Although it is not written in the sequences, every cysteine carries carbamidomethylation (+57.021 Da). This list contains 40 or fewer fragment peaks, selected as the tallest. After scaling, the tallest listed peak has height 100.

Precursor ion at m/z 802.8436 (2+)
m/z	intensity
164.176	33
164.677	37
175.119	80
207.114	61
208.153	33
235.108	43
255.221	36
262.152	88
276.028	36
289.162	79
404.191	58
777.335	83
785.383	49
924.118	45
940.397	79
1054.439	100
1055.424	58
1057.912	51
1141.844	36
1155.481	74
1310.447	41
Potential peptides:
1. AYNTTNYCNVDNR [very high]
Modifications: only the fixed ones
Molecular formula: C65H97N21O25S
Matched intensity: 55%
Bond coverage: 8 of 12
Annotated peaks: 175.119: y1 | 289.162: y2 | 404.191: y3 | 777.335: y6 | 940.397: y7 | 1054.439: y8 | 1155.481: y9 | 235.108: b2 | 207.114: a2

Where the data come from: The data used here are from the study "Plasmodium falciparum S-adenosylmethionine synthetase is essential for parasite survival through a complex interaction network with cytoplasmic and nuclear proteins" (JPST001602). Sample details: organism: Plasmodium falciparum; strain: NF54; extract: streptavidin pull-down of biotinylated proteins; method: nanoLC-MS/MS Orbitrap Exploris 480 DDA positive mode. Proteins were subjected to digestion with trypsin. Acquired with HCD fragmentation.